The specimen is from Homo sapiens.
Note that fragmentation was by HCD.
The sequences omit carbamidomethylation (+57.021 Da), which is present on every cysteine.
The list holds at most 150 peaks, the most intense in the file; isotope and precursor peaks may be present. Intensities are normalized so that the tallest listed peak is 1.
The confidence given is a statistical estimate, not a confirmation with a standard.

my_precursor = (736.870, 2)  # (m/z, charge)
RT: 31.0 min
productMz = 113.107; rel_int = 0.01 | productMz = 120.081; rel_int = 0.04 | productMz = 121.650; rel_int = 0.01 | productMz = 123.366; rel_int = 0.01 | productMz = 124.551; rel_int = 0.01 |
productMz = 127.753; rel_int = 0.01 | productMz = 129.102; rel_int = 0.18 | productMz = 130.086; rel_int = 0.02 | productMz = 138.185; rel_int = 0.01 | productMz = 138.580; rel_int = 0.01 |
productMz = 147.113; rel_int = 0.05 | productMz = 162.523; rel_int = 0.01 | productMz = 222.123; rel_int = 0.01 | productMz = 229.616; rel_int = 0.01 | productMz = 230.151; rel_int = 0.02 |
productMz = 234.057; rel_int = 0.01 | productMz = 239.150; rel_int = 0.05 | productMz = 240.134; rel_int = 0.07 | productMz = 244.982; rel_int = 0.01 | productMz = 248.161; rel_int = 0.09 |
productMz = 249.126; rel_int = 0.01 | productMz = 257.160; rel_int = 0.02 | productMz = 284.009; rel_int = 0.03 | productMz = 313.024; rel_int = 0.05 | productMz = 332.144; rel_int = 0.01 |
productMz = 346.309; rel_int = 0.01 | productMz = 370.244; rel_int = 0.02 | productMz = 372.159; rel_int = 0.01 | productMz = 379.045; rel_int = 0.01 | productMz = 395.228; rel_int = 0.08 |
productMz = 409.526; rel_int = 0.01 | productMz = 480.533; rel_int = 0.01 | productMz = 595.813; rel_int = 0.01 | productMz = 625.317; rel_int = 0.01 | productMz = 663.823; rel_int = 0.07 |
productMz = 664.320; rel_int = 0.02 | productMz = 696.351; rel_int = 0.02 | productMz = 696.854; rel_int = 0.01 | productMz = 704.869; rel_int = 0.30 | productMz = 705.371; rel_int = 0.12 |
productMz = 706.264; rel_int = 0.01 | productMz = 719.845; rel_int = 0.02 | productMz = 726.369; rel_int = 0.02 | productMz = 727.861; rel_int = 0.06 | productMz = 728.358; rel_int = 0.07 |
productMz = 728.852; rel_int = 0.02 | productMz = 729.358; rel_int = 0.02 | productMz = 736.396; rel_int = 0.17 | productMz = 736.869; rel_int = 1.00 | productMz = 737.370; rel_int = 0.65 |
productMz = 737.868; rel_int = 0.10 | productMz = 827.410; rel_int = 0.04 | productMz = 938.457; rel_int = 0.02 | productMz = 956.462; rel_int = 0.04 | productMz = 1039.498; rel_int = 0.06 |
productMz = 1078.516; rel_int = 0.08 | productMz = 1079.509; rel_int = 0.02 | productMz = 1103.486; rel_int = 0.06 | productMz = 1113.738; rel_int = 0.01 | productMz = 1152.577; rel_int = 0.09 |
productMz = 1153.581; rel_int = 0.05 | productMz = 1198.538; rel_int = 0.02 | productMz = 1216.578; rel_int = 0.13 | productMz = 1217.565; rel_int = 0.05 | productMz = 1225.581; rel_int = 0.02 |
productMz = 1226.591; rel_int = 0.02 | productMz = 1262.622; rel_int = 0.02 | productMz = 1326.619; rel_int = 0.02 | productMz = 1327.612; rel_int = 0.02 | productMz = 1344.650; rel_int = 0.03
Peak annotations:
ion	m/z
Imm-F	120.081
y1-H2O	129.102
y1-NH3	130.086
y1	147.113
y2-H2O	230.151
b2-H2O	239.150
b2-NH3	240.134
y2	248.161
FT internal	249.126
b2	257.160
ETT internal	332.144
b3	370.244
y3	395.228
y5	625.317
b11++	663.823
b11++ M+1	664.320
precursor-CH4SO++	704.869
precursor-CH4SO++ M+1	705.371
y6	726.369
precursor-H2O++	727.861
precursor-NH3++	728.358
precursor++	736.869
precursor++ M+1	737.370
precursor++ M+2	737.868
y7	827.410
y8-H2O	938.457
y8	956.462
y9-CH4SO	1039.498
b9	1078.516
y9	1103.486
y10-CH4SO	1152.577
y10-CH4SO M+1	1153.581
y10	1216.578
b10	1225.581
b10 M+1	1226.591
b11-CH4SO	1262.622
b11	1326.619
b11 M+1	1327.612
y11	1344.650
Match: KQLM[+15.9949]ETTTEFTK (very strong, 99%)
Modifications: oxidation on M4 | Formula: C63H105N15O23S | Explained intensity: 86% | Protein's organism: Homo sapiens | Neutral mass: 1471.725 Da